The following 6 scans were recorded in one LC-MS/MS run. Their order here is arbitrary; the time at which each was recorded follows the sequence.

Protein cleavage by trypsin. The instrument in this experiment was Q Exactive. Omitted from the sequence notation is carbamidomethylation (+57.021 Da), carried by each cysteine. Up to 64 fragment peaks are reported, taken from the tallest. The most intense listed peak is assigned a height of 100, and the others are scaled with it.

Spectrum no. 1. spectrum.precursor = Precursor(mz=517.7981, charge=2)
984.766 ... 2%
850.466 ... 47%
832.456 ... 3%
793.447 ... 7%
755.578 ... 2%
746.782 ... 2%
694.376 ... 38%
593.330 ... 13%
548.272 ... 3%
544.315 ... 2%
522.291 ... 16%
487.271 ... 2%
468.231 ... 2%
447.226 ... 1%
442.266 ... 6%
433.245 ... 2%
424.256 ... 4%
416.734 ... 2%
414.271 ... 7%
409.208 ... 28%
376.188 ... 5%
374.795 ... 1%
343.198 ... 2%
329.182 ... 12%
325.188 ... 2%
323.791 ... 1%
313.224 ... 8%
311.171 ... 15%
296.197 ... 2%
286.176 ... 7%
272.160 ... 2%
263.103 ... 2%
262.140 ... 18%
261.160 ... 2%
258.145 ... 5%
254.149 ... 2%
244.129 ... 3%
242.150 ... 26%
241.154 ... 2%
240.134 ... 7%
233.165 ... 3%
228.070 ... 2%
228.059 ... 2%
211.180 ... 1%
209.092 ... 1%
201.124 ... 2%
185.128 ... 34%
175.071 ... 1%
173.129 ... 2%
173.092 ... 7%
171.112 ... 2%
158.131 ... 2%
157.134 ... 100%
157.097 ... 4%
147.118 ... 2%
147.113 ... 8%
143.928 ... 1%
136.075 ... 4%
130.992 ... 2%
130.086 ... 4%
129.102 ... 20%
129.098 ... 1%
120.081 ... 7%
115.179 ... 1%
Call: ALGVTALFDK - 99%
Fragment annotation:
ion	m/z
F immonium	120.081
y1-H2O	129.102
y1-NH3	130.086
y1	147.113
internal GV	157.097
a2	157.134
internal LG	171.112
internal TA	173.092
internal VT-CO	173.129
b2	185.128
internal VT	201.124
internal LF-CO	233.165
internal GVT-H2O	240.134
b3	242.150
y2-H2O	244.129
internal VTA-H2O	254.149
internal GVT	258.145
internal LF	261.160
y2	262.140
internal FD	263.103
internal VTA	272.160
internal TAL	286.176
internal GVTA	329.182
internal LFD	376.188
y3	409.208
a5	414.271
y8-H2O²⁺	416.734
b5-H2O	424.256
internal TALF	433.245
b5	442.266
internal ALFD	447.226
y4	522.291
y5	593.330
y6	694.376
y7	793.447
y8-H2O	832.456
y8	850.466
RT: 36.0 min

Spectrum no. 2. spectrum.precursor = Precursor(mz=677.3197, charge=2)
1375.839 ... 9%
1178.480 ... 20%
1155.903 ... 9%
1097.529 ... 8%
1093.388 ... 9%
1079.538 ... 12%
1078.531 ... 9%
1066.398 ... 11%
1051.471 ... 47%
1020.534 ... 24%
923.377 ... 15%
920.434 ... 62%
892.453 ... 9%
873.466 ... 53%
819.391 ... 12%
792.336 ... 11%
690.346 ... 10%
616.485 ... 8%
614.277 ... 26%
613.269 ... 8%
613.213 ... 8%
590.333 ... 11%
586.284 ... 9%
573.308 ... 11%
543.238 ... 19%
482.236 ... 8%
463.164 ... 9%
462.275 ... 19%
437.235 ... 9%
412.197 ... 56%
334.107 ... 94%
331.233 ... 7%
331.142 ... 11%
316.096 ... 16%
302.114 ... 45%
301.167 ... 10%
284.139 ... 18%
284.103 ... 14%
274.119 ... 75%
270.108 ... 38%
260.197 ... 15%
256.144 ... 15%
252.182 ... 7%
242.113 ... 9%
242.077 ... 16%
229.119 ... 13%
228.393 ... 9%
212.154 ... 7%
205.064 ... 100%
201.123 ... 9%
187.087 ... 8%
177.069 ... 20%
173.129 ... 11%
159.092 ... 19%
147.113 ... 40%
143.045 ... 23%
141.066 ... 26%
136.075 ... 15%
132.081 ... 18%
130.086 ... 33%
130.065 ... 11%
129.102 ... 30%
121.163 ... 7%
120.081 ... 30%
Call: M[+15.9949]GEFPWQMAIK - 99%
Fragment annotation:
ion	m/z
F immonium	120.081
y1-H2O	129.102
y1-NH3	130.086
b2-CH4SO	141.066
y1	147.113
W immonium	159.092
a2	177.069
b2	205.064
y2	260.197
b3-CH4SO	270.108
b3-H2O	316.096
internal QMA	331.142
y3	331.233
b3	334.107
internal PWQ	412.197
y7²⁺	437.235
y4	462.275
b4-H2O	463.164
internal PWQM	543.238
y5-NH3	573.308
y5	590.333
internal PWQMA	614.277
y7	873.466
y8	1020.534
RT: 39.2 min

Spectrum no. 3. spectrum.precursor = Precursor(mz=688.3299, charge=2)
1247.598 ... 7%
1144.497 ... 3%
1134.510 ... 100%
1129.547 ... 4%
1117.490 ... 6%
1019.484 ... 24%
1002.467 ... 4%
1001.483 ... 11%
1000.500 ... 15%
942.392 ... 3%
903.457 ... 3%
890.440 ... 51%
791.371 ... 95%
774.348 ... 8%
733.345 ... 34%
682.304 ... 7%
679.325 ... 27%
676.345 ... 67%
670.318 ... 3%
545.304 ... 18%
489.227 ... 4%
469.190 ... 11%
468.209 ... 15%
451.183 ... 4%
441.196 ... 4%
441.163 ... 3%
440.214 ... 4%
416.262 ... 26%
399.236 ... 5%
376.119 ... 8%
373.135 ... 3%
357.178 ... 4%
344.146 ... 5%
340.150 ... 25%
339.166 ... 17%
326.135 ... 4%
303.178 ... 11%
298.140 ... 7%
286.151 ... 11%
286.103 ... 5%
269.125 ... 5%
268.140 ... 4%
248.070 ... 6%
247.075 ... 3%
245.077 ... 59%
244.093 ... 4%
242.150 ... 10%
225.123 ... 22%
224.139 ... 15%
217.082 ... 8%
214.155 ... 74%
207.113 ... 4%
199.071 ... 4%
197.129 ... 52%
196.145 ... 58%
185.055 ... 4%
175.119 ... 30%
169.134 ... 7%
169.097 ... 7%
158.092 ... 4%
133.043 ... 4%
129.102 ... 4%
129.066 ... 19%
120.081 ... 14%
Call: QIDEVDMELQR - 99%
Fragment annotation:
ion	m/z
y1-NH3	158.092
y1	175.119
a2	214.155
internal DE-CO	217.082
b2-H2O	224.139
b2-NH3	225.123
b2	242.150
internal DE	245.077
internal DM	247.075
y2-NH3	286.151
y2	303.178
internal DEV-H2O	326.135
b3-H2O	339.166
b3-NH3	340.150
internal DEV	344.146
b3	357.178
internal DME	376.119
y3-NH3	399.236
y3	416.262
b4-H2O	468.209
b4-NH3	469.190
y4	545.304
y5	676.345
p-H2O²⁺	679.325
b6-H2O	682.304
y6-NH3	774.348
y6	791.371
y7	890.440
b8-H2O	942.392
y8	1019.484
y9-NH3	1117.490
y9	1134.510
y10	1247.598
RT: 25.1 min

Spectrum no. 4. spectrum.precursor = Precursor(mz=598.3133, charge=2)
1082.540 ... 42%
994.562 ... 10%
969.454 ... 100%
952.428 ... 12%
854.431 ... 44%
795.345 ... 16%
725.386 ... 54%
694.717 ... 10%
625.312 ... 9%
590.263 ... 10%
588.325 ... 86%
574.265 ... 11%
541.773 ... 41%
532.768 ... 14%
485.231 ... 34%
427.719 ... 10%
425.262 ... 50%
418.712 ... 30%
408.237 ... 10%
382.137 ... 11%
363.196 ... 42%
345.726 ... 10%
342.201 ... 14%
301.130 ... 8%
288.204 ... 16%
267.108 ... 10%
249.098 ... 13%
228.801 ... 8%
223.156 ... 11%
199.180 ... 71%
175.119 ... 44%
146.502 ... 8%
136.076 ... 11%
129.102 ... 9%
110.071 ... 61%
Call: ILDEHYHIR - 99%
Fragment annotation:
ion	m/z
H immonium	110.071
Y immonium	136.076
y1	175.119
a2	199.180
internal EH-H2O	249.098
internal EH	267.108
y2	288.204
internal HY	301.130
b3	342.201
y5²⁺	363.196
internal DEH	382.137
y3-NH3	408.237
y6-H2O²⁺	418.712
y3	425.262
y6²⁺	427.719
y7²⁺	485.231
y8-H2O²⁺	532.768
y8²⁺	541.773
y4	588.325
y5	725.386
y6	854.431
y7-NH3	952.428
y7	969.454
y8	1082.540
RT: 16.0 min

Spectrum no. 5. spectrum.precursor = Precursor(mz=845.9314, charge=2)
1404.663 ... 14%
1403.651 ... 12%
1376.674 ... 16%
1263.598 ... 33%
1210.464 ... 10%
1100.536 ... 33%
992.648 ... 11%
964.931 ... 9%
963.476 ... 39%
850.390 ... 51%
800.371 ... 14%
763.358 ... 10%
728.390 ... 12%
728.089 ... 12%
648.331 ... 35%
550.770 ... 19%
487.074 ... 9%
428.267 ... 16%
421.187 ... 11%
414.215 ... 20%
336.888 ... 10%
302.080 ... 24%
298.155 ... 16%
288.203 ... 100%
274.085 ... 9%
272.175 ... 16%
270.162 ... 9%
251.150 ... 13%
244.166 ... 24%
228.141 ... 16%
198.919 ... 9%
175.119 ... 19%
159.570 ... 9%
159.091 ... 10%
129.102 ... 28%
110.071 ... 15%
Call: KWIYHLSDGSTDLR - 99%
Fragment annotation:
ion	m/z
H immonium	110.071
W immonium	159.091
y1	175.119
internal HL	251.150
y2	288.203
b2-NH3	298.155
internal IYH	414.215
b3	428.267
y6	648.331
b5	728.390
y7	763.358
y8	850.390
y9	963.476
b9	1100.536
y11	1263.598
y12	1376.674
b12	1403.651
b12 13C	1404.663
RT: 24.5 min

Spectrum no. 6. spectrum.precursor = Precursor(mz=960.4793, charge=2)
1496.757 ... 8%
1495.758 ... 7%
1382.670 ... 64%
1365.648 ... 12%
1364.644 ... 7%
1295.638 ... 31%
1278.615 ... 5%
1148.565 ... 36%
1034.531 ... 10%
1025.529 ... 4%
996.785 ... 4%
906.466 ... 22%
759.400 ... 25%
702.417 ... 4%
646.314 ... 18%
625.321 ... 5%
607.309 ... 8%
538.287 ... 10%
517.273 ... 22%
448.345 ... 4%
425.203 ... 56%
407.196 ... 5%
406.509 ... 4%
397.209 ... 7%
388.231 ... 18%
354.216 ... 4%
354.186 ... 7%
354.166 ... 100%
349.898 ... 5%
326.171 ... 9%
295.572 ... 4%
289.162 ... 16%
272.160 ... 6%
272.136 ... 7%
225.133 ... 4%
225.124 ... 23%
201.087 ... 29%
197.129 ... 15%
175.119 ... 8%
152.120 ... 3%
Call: [-17.0265]-QLEALSFNQFLEEVNR - 99%
Fragment annotation:
ion	m/z
y1	175.119
a2	197.129
internal EA	201.087
b2	225.124
y2-NH3	272.136
internal ALS	272.160
y2	289.162
a3	326.171
b3	354.166
y3	388.231
a4	397.209
b4-H2O	407.196
b4	425.203
y4	517.273
b5	538.287
b6-H2O	607.309
b6	625.321
y5	646.314
y6	759.400
y7	906.466
y8	1034.531
y9	1148.565
y10-NH3	1278.615
y10	1295.638
y11-NH3	1365.648
y11	1382.670
y12	1495.758
y12 13C	1496.757
RT: 56.1 min